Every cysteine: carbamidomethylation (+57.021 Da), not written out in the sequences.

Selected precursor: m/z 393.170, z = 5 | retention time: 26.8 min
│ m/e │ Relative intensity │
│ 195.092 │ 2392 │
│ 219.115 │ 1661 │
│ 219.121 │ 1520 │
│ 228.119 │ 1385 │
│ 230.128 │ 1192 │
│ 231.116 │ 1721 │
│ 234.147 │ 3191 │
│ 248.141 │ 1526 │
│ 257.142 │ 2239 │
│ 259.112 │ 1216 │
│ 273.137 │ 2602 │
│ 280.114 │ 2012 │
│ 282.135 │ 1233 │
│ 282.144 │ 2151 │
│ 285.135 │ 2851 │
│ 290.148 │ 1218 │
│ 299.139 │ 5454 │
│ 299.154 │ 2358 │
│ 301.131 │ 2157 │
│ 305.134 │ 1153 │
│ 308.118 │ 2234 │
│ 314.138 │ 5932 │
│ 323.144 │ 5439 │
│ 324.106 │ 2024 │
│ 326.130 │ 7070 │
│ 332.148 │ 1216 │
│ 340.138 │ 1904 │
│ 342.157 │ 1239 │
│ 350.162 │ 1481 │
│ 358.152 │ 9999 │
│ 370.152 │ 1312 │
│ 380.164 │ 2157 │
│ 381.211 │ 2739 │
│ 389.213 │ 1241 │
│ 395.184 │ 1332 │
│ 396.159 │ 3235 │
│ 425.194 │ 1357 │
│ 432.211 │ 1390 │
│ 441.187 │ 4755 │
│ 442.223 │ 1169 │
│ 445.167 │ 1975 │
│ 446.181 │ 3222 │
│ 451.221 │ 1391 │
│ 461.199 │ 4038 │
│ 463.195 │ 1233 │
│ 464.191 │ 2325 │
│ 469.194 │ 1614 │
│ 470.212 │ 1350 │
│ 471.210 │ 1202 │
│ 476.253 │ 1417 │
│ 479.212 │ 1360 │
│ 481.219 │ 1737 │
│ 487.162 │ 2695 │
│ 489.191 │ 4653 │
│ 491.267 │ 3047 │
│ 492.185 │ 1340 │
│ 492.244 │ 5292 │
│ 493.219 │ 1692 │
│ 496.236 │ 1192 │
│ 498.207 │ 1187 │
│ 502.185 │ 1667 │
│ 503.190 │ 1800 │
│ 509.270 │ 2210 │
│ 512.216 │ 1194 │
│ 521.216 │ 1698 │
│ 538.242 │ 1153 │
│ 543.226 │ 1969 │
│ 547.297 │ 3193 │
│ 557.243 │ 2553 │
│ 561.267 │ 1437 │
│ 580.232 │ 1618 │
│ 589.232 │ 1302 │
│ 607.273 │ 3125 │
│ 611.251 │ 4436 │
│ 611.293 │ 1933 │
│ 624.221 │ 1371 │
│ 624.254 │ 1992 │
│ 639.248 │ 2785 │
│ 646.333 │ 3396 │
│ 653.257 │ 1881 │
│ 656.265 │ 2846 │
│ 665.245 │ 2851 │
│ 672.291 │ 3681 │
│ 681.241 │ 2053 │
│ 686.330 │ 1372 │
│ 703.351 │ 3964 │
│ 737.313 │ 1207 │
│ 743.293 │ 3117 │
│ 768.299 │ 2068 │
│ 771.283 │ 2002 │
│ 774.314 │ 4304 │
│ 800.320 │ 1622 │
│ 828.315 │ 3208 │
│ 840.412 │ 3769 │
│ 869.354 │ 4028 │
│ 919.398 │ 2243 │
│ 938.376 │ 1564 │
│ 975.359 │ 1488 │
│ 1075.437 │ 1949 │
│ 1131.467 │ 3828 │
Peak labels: 234.147 y2; 381.211 y3; 461.199 a4; 489.191 b4; 491.267 y4-H2O; 492.244 y4-NH3; 509.270 y4; 646.333 y5; 686.330 y6-NH3; 703.351 y6; 737.313 y11++; 840.412 y7; 975.359 b7
Suggested sequence: YMGHYYCFHGHQFSK (almost certain)
Calculated monoisotopic mass: 1960.8137 Da; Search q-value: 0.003; Order not fixed by the main ion series: Y1-H4, Y5-C7, S14-K15

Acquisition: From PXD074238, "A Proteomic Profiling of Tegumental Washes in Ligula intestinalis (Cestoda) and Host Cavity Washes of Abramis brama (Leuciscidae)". The study characterises the host–parasite interface between Ligula intestinalis plerocercoids and their fish host, the common bream. Proteomes of tegumental washes from the parasite surface and of body cavity washes from infected and uninfected bream were compared, with each sample run in duplicate. Digest: trypsin. Mass spectrometer used: timsTOF Pro.